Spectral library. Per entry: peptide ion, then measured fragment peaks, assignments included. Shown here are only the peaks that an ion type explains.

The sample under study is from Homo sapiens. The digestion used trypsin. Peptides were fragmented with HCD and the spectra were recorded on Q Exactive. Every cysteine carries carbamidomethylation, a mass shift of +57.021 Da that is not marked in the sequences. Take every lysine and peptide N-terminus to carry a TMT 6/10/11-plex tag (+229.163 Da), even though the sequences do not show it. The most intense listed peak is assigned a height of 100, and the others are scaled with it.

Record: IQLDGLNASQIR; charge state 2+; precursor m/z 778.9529
158.092 10 y1-17
175.119 25 y1
230.170 100 intact tag
271.176 7 y2-17
288.203 2 y2
315.259 26 a1
343.254 25 b1
471.313 20 b2
574.333 3 y5
584.397 7 b3
688.375 3 y6
699.425 20 b4
756.444 14 b5
840.464 3 y8-18
841.537 3 a6
858.479 61 y8
869.531 11 b6
973.505 8 y9
983.573 12 b7
1054.605 3 b8
1086.589 11 y10
1196.638 6 y11-18
1197.627 11 y11-17
1214.643 16 y11
1269.699 3 b10
Probability: 99%

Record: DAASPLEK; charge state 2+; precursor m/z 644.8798
230.170 100 intact tag
345.197 36 b1
376.275 52 y1
388.239 12 a2
416.234 37 b2
459.275 4 a3
487.272 29 b3
505.318 15 y2
546.309 6 a4
556.293 5 b4-18
574.303 37 b4
635.875 5 precursor-18^2+
715.454 41 y4
784.442 13 b6
802.487 17 y5
873.524 11 y6
913.484 13 b7
944.564 13 y7
Probability: 99%

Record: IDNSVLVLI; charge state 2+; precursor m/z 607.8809
185.165 13 internal VL-28
213.160 4 internal VL
230.170 30 intact tag
245.186 23 y2
343.254 5 b1
458.280 23 b2
572.324 14 b3
631.361 19 a4
641.343 23 b4-18
659.357 70 b4
730.430 28 a5
740.408 3 b5-18
758.425 100 b5
871.509 67 b6
970.576 11 b7
Probability: 99%